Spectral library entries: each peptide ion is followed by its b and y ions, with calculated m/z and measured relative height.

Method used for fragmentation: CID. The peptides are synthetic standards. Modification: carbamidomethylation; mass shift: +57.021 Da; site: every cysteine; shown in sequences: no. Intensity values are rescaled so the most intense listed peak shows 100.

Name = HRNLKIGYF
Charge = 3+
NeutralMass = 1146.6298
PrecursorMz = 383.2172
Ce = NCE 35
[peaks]
147.587=1 = b2++
166.086=40 = y1
204.609=2 = b3++
261.151=1 = b4++
294.167=3 = b2
314.179=1 = y5++
325.198=6 = b5++
329.150=3 = y2
386.171=1 = y3
408.210=2 = b3
410.251=7 = b7++
427.742=1 = y7++
491.783=100 = b8++
499.255=1 = y4
505.793=3 = y8++
521.294=10 = b4
627.350=1 = y5
649.389=2 = b5
740.434=1 = y6
762.473=1 = b6
819.495=1 = b7
854.477=1 = y7
$$$$

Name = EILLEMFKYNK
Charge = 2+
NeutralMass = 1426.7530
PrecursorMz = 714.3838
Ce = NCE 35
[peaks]
243.134=36 = b2
261.156=12 = y2
350.195=3 = y5++
356.218=29 = b3
424.219=32 = y3
469.302=27 = b4
480.236=6 = y7++
536.778=43 = y8++
552.314=43 = y4
584.310=64 = b9++
593.320=94 = y9++
598.345=18 = b5
641.331=28 = b10++
649.862=48 = y10++
699.382=92 = y5
729.385=15 = b6
830.423=83 = y6
876.454=26 = b7
959.466=100 = y7
1004.549=7 = b8
1072.550=67 = y8
1167.612=53 = b9
1185.634=76 = y9
1281.655=44 = b10
1298.718=13 = y10
$$$$

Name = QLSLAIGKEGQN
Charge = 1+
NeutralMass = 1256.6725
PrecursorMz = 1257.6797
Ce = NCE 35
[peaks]
447.183=2 = y4
513.303=2 = b5
575.278=16 = y5
626.387=5 = b6
632.300=100 = y6
683.409=6 = b7
745.384=38 = y7
811.504=9 = b8
816.421=35 = y8
929.505=10 = y9
940.546=35 = b9
997.568=18 = b10
1016.537=40 = y10
1125.626=75 = b11
1129.621=2 = y11
$$$$

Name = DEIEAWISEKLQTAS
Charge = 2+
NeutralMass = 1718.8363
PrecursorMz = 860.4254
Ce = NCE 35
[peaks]
245.077=1 = b2
278.135=3 = y3
358.161=3 = b3
406.193=4 = y4
432.227=1 = y8++
487.203=4 = b4
519.277=3 = y5
558.241=7 = b5
601.290=6 = b10++
617.327=1 = y11++
647.372=7 = y6
657.832=5 = b11++
721.862=21 = b12++
738.391=4 = y13++
744.320=27 = b6
772.386=91 = b13++
776.415=9 = y7
807.904=100 = b14++
857.404=1 = b7
944.436=8 = b8
976.531=15 = y9
1073.479=8 = b9
1162.610=6 = y10
1201.573=7 = b10
1233.647=3 = y11
1314.658=25 = b11
1362.690=1 = y12
1442.716=31 = b12
1475.774=1 = y13
1543.764=2 = b13
$$$$

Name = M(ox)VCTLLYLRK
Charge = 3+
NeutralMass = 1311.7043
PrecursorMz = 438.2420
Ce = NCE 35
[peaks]
147.113=2 = y1
152.111=1 = y2++
208.653=2 = y3++
247.111=7 = b2
290.184=12 = y4++
303.214=2 = y2
346.726=12 = y5++
403.268=4 = y6++
416.298=12 = y3
453.792=13 = y7++
508.189=4 = b4
533.807=100 = y8++
579.361=24 = y4
583.342=20 = y9++
583.807=22 = b9++
621.273=6 = b5
692.445=7 = y5
734.358=4 = b6
805.529=1 = y6
897.421=1 = b7
906.577=1 = y7
1010.505=1 = b8
$$$$

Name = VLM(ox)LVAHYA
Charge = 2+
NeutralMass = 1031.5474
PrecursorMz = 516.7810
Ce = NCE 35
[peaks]
213.160=22 = b2
231.111=1 = y4++
253.118=16 = y2
280.645=1 = y5++
337.187=1 = y6++
360.195=45 = b3
390.177=28 = y3
390.725=14 = b7++
410.705=59 = y7++
461.214=85 = y4
467.247=31 = y8++
472.257=36 = b8++
473.279=33 = b4
560.283=55 = y5
572.348=53 = b5
643.385=19 = b6
673.367=82 = y6
780.444=34 = b7
820.402=100 = y7
933.486=4 = y8
943.507=3 = b8
$$$$

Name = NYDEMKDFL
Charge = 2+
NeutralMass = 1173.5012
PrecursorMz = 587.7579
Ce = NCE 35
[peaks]
278.114=32 = b2
279.170=10 = y2
327.170=1 = y5++
391.163=1 = b6++
393.140=6 = b3
394.197=4 = y3
448.676=3 = b7++
449.205=3 = y7++
522.183=73 = b4
522.211=73 = b8++
522.292=73 = y4
530.736=15 = y8++
653.224=32 = b5
653.333=32 = y5
781.319=6 = b6
782.375=21 = y6
896.345=17 = b7
897.402=100 = y7
1043.414=41 = b8
1060.466=1 = y8
$$$$

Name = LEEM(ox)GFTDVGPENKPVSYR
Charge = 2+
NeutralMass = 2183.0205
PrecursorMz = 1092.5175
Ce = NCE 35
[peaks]
338.182=1 = y2
372.177=1 = b3
425.214=6 = y3
519.212=2 = b4
524.283=1 = y4
545.288=1 = y9++
576.233=3 = b5
621.336=56 = y5
623.333=4 = y11++
723.302=5 = b6
731.370=4 = y13++
749.430=11 = y6
782.353=1 = b14++
804.904=2 = y14++
824.349=5 = b7
830.880=1 = b15++
833.415=6 = y15++
863.473=34 = y7
880.414=1 = b16++
906.933=18 = y16++
939.376=54 = b8
971.454=32 = y17++
992.516=4 = y8
1038.445=21 = b9
1089.569=1 = y9
1095.466=1 = b10
1146.590=93 = y10
1192.519=1 = b11
1245.659=100 = y11
1321.562=7 = b12
1360.686=17 = y12
1435.605=3 = b13
1461.733=21 = y13
1563.700=7 = b14
1608.802=3 = y14
1660.752=1 = b15
1665.823=6 = y15
1759.821=3 = b16
1812.859=1 = y16
1846.853=1 = b17
1941.901=1 = y17
$$$$